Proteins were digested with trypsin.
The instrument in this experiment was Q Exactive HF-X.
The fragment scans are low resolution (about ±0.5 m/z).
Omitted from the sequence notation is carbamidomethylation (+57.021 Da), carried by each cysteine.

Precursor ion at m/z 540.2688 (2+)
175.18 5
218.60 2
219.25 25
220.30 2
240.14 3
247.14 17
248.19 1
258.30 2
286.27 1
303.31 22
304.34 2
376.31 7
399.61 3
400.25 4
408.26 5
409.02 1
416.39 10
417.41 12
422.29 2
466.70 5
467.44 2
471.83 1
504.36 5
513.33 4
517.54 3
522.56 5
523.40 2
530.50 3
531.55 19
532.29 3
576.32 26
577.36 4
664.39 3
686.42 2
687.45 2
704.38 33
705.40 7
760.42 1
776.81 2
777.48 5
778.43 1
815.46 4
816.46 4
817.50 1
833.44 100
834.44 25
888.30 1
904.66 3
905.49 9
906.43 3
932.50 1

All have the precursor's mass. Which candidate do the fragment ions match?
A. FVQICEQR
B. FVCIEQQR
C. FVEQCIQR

Option C: FVEQCIQR. How many b and y ions does each candidate match? 10 for A, 9 for B and 15 for C.

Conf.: very strong, 99%
Fragment ions:
y1 +R: 175.18
y2 +Q: 303.31
y3 +I: 416.39
y4 +C: 576.32
y5 +Q: 704.38
y6 +E: 833.44
y6^2+: 417.41
b2 +FV: 247.14
b3 +E: 376.31
b4 +Q: 504.36
b5 +C: 664.39
b6 +I: 777.48
b7 +Q: 905.49
y5-17: 687.45
y6-18: 815.46
y6-17: 816.46
a2: 219.25
precursor-18^2+: 531.55
y4 iso1: 577.36
y5 iso1: 705.40
b6 iso1: 778.43
y6-17 iso1: 817.50
y6 iso1: 834.44
b7 iso1: 906.43